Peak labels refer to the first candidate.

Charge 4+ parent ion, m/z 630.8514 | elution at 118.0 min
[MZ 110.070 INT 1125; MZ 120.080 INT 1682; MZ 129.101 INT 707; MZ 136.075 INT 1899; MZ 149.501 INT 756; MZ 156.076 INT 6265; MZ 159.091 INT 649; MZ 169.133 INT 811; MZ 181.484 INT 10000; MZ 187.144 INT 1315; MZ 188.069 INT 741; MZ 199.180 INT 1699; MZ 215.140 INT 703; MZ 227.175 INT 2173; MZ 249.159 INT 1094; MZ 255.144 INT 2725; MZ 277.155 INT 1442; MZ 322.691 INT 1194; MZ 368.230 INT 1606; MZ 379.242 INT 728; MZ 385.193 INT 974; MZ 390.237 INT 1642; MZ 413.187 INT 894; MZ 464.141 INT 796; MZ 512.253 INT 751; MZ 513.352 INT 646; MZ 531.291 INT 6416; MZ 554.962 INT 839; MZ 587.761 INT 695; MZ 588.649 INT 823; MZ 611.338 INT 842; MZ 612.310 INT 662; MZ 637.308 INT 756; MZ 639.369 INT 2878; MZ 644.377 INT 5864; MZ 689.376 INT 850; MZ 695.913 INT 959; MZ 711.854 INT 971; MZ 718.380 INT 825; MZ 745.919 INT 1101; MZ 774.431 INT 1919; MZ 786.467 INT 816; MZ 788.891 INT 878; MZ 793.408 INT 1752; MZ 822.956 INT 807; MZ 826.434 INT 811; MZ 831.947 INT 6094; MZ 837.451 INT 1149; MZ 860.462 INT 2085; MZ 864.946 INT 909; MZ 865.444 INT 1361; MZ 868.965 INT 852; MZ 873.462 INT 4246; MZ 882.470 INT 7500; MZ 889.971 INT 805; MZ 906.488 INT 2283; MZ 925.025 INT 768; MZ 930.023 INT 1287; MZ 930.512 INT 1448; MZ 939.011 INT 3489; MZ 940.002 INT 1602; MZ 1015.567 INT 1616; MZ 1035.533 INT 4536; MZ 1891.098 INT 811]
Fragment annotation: 110.070 -> imm. H; 136.075 -> imm. Y; 156.076 -> y1; 187.144 -> internal LT-CO; 199.180 -> internal II-CO; 215.140 -> internal LT; 227.175 -> internal II; 249.159 -> internal IY-CO; 255.144 -> y2; 277.155 -> internal IY; 322.691 -> y5^2+; 368.230 -> y3; 379.242 -> b3; 390.237 -> internal IIY; 531.291 -> y4; 554.962 -> b15^3+; 588.649 -> b16^3+; 644.377 -> y5; 689.376 -> b12^2+; 718.380 -> b19^3+; 745.919 -> b13^2+; 774.431 -> b14^2+; 831.947 -> b15^2+; 837.451 -> b7; 873.462 -> b16-H2O^2+; 882.470 -> b16^2+; 939.011 -> b17^2+
Proposed peptide: KIHLTEN(deam)GIRVDIGDTIIYLVH, 95%
PTMs: deamidation on N7; Precursor mass error: +0.7 ppm; Intensity explained: 56%; Backbone bonds with an ion: 12 of 21; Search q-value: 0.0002; Protein: Leucine--tRNA ligase, cytoplasmic (LARS1, Q9P2J5); Residues: 1155-1176; Observed mass: 2519.376 Da; Order taken from the database: K1-H3, L4-N7, G8-D12

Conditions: Taxon: Homo sapiens. The sample: strain: HEK293T; material: cells; genotype: overexpression of FLAG-tagged LARS; extract: anti-FLAG affinity purification, in-gel digest of LARS band. Peptides were generated by digestion with trypsin. MS used: Orbitrap Eclipse.